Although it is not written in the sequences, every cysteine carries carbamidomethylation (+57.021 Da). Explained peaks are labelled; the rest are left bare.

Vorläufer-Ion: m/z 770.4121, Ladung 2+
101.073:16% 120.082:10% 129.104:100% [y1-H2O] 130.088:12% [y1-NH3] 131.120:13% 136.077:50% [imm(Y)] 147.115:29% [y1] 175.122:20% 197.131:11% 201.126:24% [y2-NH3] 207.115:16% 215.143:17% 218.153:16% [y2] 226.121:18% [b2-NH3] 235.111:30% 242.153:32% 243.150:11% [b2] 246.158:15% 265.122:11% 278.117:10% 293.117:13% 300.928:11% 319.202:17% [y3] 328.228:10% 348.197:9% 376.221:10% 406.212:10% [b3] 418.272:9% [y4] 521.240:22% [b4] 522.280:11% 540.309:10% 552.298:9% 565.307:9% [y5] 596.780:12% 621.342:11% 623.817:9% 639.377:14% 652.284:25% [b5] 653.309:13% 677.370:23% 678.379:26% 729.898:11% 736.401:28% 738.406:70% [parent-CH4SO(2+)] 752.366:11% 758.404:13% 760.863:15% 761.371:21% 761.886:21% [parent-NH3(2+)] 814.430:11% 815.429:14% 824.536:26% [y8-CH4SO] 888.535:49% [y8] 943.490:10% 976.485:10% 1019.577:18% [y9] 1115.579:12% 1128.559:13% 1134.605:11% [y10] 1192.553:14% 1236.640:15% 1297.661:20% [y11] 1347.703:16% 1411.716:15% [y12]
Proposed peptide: KNYDMPIIM[+15.9949]VTAK
Assignment confidence: confident
Chemical formula: C68H114N16O20S2
Precursor mass error: +16.9 ppm
Residues whose order the peaks leave open: P6-I8

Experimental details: Recorded for this sample: material: bacterial cells; medium: meat simulation medium; time: exponential growth phase. For digestion, trypsin was used. Data were collected with HCD fragmentation on Q Exactive HF-X.